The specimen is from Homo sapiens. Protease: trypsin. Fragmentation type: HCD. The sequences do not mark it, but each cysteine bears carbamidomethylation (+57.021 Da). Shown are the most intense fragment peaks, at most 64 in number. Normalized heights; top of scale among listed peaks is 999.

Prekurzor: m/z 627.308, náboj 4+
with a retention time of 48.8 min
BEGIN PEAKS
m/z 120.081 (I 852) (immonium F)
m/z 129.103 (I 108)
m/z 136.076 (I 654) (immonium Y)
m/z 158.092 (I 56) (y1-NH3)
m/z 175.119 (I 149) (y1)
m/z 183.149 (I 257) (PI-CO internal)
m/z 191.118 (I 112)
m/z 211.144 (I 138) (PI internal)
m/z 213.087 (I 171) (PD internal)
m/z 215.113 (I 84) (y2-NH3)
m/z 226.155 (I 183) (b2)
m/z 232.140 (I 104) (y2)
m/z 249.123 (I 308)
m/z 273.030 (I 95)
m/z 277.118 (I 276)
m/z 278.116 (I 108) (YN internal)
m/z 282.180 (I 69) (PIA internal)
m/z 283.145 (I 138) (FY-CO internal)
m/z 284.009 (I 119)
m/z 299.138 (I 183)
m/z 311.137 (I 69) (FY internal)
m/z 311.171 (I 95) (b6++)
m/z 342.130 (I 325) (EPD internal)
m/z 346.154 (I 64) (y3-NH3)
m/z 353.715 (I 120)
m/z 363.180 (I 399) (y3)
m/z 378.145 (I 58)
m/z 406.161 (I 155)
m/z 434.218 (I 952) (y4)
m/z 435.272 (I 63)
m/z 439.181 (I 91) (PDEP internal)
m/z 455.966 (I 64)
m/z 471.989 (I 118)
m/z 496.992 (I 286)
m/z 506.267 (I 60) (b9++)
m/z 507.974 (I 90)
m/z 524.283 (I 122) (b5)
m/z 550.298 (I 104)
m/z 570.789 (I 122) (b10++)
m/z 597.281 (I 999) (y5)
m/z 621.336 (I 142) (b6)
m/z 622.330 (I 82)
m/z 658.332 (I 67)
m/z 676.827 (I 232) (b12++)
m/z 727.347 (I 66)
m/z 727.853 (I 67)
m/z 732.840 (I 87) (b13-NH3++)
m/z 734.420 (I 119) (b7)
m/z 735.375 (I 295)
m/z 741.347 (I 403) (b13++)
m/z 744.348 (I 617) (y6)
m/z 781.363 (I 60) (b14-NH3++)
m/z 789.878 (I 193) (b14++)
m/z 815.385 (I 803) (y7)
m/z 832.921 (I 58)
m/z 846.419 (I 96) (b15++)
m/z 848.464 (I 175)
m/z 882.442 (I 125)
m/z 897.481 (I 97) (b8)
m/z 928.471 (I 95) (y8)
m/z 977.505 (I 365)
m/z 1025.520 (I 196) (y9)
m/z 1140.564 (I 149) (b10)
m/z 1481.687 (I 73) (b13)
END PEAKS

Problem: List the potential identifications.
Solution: PKPSNPIYNEPDEPIAFYAMGR
Estimated probability: 99%
Other candidates: -

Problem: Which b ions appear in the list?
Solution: b2, b5, b6, b7, b8, b9, b10, b12, b13, b14 and b15.

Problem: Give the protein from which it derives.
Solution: SH2 domain-containing protein 2A (SH2D2A, Q9NP31), residues 273 to 294.

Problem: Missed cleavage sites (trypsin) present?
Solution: None.

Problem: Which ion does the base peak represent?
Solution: m/z 597.281 corresponds to y5, i.e. the last 5 residues (YAMGR), charge 1+.